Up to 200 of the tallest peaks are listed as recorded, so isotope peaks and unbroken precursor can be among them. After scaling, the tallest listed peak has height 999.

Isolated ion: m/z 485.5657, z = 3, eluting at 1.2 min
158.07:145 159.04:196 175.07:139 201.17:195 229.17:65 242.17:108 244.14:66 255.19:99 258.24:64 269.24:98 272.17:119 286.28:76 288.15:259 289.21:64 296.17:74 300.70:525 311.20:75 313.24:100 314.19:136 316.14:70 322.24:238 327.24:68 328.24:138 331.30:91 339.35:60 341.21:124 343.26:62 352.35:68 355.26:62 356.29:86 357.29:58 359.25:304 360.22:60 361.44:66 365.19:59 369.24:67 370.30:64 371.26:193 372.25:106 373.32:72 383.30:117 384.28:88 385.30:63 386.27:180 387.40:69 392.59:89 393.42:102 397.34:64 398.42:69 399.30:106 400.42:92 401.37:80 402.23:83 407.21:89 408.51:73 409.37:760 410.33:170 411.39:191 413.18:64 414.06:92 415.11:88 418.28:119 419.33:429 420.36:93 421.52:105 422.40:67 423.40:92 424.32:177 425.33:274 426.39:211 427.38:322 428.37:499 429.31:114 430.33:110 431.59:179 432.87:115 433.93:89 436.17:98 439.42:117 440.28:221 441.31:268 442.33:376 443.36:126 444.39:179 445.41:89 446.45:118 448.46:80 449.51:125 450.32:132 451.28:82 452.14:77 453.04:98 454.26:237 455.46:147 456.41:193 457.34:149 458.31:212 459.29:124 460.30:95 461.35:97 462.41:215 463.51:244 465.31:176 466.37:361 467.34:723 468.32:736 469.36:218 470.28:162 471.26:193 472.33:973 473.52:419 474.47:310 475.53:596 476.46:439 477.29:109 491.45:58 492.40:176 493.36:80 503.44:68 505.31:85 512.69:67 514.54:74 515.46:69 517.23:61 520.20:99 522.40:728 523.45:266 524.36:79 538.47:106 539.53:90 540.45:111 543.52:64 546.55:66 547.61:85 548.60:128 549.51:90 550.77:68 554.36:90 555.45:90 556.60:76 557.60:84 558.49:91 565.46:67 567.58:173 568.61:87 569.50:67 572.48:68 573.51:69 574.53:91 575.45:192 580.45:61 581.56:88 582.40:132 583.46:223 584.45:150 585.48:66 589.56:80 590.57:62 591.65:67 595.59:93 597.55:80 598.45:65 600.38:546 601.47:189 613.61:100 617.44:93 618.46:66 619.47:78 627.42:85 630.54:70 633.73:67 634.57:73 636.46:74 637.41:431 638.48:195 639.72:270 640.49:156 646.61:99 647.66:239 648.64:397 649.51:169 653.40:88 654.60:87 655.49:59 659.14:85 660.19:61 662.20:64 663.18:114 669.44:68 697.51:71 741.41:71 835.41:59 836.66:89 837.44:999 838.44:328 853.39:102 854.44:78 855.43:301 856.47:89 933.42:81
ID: SAEALQW(+31.99)DLSFR, probable
Molecular formula: C64H95N17O22; Monoisotopic mass: 1453.6838 Da; Matched intensity: 27%; Cleavages seen: 8 of 11; Measured neutral mass: 1453.675 Da; Order taken from the database: S1-E3, F11-R12
Fragment annotation: 288.15 b3, 300.70 b6 2+, 322.24 y2, 341.21 b4-H2O, 359.25 b4, 360.22 b4 isotope, 409.37 y3, 410.33 y3 isotope, 428.37 y6 2+, 454.26 b5-H2O, 467.34 b8 2+, 472.33 b5, 473.52 b5 isotope, 492.40 y7 2+, 522.40 y4, 523.45 y4 isotope, 567.58 b10 2+, 600.38 b6, 601.47 b6 isotope, 637.41 y5, 638.48 y5 isotope, 855.43 y6, 856.47 y6 isotope, 933.42 b8

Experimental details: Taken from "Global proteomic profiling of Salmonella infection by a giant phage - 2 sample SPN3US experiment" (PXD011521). The digest was prepared with trypsin. Measurements were performed with LTQ Orbitrap Velos as the instrument. Fragments were measured at unit resolution, so match them within 0.5 m/z.